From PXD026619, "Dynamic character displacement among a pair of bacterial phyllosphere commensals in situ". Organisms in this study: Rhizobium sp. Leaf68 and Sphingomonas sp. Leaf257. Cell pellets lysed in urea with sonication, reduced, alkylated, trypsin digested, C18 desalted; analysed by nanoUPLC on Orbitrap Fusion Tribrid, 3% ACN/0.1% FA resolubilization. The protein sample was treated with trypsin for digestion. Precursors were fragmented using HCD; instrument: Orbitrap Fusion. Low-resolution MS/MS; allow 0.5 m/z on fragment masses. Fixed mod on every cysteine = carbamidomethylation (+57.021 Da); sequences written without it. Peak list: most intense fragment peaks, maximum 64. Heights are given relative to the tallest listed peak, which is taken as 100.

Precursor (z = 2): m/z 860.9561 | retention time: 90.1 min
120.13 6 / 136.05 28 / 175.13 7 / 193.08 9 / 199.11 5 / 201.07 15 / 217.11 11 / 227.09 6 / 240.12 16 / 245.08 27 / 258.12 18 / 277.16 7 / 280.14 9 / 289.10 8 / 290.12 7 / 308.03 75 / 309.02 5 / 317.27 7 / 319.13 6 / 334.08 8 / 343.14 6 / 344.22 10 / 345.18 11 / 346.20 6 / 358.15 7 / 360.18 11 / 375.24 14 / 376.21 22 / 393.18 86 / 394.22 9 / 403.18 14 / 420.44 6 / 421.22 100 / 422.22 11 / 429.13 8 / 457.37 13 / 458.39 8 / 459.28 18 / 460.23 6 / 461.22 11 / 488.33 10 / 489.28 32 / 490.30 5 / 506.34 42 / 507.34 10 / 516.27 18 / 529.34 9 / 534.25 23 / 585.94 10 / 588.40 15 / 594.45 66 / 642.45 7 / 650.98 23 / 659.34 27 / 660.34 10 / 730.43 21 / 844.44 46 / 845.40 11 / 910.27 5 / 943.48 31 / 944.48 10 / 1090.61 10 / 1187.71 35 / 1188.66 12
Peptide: LSGYLPFVNAAEVANR (confident, 99%)
Modifications: none | Formula: C78H121N21O23 | Precursor error: +1.9 ppm | Explained intensity: 65% | Backbone bonds with an ion: 14 of 15
Fragment assignments: F immonium 120.13; Y immonium 136.05; y1 175.13; b2 201.07; b3-H2O 240.12; b3 258.12; y2 289.10; y3-NH3 343.14; y3 360.18; a4 393.18; b4-H2O 403.18; b4 421.22; b4 M+1 422.22; y4 459.28; y4 M+1 460.23; a5 506.34; b5-H2O 516.27; b5 534.25; y5 588.40; y11(2+) 594.45; y12(2+) 650.98; y6 659.34; y6 M+1 660.34; y7 730.43; y8 844.44; y8 M+1 845.40; y9 943.48; y9 M+1 944.48; y10 1090.61; y11 1187.71; y11 M+1 1188.66